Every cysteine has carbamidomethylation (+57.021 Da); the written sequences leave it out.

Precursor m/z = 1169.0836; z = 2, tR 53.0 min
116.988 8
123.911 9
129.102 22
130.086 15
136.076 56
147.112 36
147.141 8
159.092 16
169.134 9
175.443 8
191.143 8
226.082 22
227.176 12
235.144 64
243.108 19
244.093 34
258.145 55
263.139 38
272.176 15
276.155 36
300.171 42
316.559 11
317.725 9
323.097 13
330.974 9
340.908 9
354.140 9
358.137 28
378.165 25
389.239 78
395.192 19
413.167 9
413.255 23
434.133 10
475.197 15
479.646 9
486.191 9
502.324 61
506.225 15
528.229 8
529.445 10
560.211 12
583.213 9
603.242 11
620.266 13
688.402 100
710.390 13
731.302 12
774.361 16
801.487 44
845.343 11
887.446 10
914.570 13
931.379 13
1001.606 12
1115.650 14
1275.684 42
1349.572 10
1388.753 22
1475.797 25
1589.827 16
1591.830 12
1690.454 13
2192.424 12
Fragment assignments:
147.112 y1
276.155 y2
389.239 y3
502.324 y4
688.402 y5
801.487 y6
914.570 y7
1001.606 y8
1115.650 y9
1275.684 y10
1388.753 y11
1475.797 y12
1589.827 y13
263.139 b2
378.165 b3
506.225 b4
620.266 b5
129.102 y1-18
130.086 y1-17
258.145 y2-18
603.242 b5-17
731.302 b6-17
845.343 b7-17
931.379 b8-18
235.144 a2
227.176 internal-LL
243.108 internal-QN
244.093 internal-DQ
272.176 internal-LW-28
300.171 internal-LW
358.137 internal-DQN
413.255 internal-LLW
475.197 internal-NSIC
486.191 internal-DQNQ
136.076 Y immonium
159.092 W immonium
Candidates, best first:
1) YVDQNQNSICNSLLWLIEK | 50%
2) YVDQNQNSICNSLLWLLEK | 50%
Neutral mass: 2336.153 Da

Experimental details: The digest was prepared with trypsin. Instrument used: Q Exactive.